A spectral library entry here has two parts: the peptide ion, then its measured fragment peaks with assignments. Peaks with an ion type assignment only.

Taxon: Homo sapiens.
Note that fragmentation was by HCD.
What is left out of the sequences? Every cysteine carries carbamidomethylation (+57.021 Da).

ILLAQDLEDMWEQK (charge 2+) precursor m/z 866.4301
129.1023 16 y1-H2O
130.0863 10 y1-NH3
147.1122 11 y1
157.1334 10 internal LA-CO
159.0917 6 Imm-W
185.1282 12 internal LA
199.1802 88 a2
200.1027 7 internal AQ
201.1232 6 internal DL-CO
215.1397 2 internal LE-CO
227.1750 100 b2
229.1179 3 internal DL
243.1322 2 internal LE
244.0922 8 internal QD
257.1602 11 y2-H2O
258.1440 18 y2-NH3
275.1701 11 y2
298.2127 12 internal LLA
313.1875 4 internal LAQ
315.1289 6 internal AQD
316.1274 3 internal WE
340.1512 2 internal DLE-H2O
340.2573 17 b3
357.1769 2 internal QDL
358.1602 2 internal DLE
386.2026 20 y3-H2O
404.2128 7 y3
411.2977 2 b4
426.2670 2 internal LLAQ
428.2113 3 internal LAQD
433.1551 2 internal DMW
444.1844 2 internal WEQ
590.2903 13 y4
721.3339 15 y5
836.3622 9 y6
947.3968 3 y7-H2O
965.4004 10 y7
1078.4843 10 y8
1193.5220 6 y9
1304.5435 3 y10-NH3
1392.6101 7 y11
1505.7034 2 y12
Probability correct: 99%

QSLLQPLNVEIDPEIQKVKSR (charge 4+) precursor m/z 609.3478
175.1189 2 y1
183.1490 12 internal PL-CO
186.1233 9 internal NV-CO
199.1084 2 internal PE-CO
201.1238 5 internal SL
211.1441 5 internal PL
214.1189 9 internal NV
216.0983 2 b2
227.1027 7 internal PE
229.1182 7 internal VE
242.1496 5 internal LQ
262.1512 4 y2
311.1718 4 b3-H2O
312.1542 2 b3-NH3
325.1866 19 internal PLN
329.1827 10 b3
343.1610 8 internal NVE
362.2186 2 y9^3+
390.2455 7 y3
424.2556 14 b4-H2O
429.7818 2 y7^2+
442.2666 10 b4
489.3129 9 y4
494.2995 2 y8^2+
534.3180 5 y9-NH3^2+
542.8277 100 y9^2+
552.3155 21 y14^3+
570.3246 34 b5
600.3419 18 y10^2+
617.4161 8 y5
622.3546 6 y16^3+
656.8827 28 y11^2+
712.3978 8 y12-H2O^2+
721.4047 27 y12^2+
745.4670 13 y6
770.9359 17 y13^2+
819.4500 4 y14-NH3^2+
827.9589 25 y14^2+
858.5533 9 y7
876.4965 4 b8-H2O
877.4825 2 b8-NH3
894.4999 2 b8
1084.6503 36 y9
1312.7631 2 y11
1441.7996 2 y12
Probability correct: 99%